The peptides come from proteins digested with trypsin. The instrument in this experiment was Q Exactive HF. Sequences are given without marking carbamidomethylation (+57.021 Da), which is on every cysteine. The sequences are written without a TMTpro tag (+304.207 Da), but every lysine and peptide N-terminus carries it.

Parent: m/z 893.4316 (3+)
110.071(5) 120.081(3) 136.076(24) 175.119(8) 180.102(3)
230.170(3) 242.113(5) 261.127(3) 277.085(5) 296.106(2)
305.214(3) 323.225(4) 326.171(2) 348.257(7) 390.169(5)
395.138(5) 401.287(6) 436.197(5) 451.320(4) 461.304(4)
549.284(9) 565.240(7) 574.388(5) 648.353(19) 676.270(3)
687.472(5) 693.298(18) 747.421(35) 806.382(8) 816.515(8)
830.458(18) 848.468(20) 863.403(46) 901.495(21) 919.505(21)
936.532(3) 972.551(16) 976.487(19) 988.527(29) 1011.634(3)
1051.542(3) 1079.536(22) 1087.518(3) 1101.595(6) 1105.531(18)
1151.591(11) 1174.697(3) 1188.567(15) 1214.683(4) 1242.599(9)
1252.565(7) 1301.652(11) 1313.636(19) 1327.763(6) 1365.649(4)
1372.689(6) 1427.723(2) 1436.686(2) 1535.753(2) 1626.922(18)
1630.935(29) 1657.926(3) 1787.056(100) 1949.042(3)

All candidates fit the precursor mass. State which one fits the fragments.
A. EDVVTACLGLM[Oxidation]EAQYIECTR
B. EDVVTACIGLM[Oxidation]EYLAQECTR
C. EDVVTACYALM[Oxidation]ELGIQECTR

C.

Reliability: 0.99
Peak annotations:
immonium Y: 136.076
y1: 175.119
LM[Oxidation] internal: 261.127
M[Oxidation]E internal: 277.085
intact tag: 305.214
LM[Oxidation]E internal: 390.169
ACY internal: 395.138
y3: 436.197
b2: 549.284
y4: 565.240
b3: 648.353
y5-NH3: 676.270
y5: 693.298
b4: 747.421
y6: 806.382
b5-H2O: 830.458
b5: 848.468
y7: 863.403
b6-H2O: 901.495
b6: 919.505
y8: 976.487
a7: 1051.542
b7: 1079.536
y9-H2O: 1087.518
y9: 1105.531
y10-CH4SO: 1188.567
b8: 1242.599
y10: 1252.565
y11-CH4SO: 1301.652
b9: 1313.636
y11: 1365.649
y12-CH4SO: 1372.689
y12: 1436.686
y13-CH4SO: 1535.753